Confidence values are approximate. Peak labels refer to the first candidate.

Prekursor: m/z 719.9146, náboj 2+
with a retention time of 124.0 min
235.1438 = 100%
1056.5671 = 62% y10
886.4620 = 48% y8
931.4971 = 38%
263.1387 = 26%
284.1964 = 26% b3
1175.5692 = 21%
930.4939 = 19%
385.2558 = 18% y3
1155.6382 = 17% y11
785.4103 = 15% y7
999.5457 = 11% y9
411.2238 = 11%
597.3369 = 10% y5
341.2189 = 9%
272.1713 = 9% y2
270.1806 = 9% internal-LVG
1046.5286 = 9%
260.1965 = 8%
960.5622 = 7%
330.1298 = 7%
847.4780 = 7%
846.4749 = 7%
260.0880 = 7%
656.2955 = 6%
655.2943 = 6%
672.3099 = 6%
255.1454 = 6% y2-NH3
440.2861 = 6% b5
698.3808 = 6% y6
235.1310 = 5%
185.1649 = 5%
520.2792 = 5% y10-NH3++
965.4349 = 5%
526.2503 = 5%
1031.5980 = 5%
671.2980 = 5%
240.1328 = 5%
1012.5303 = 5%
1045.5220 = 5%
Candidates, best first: {"AVLVGITSTPDIPR": "99%"}
Chemical formula: C64H111N17O20
Bond coverage: 9 of 13
Taxon: Chlorobaculum tepidum
Measured neutral mass: 1437.815 Da
Order taken from the database: A1-L3, P10-D11, P13-R14

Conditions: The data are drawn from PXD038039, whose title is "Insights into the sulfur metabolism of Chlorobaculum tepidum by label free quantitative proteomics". The sample under study is from Chlorobaculum tepidum TLS. Digestion: trypsin. Which fragmentation method? HCD.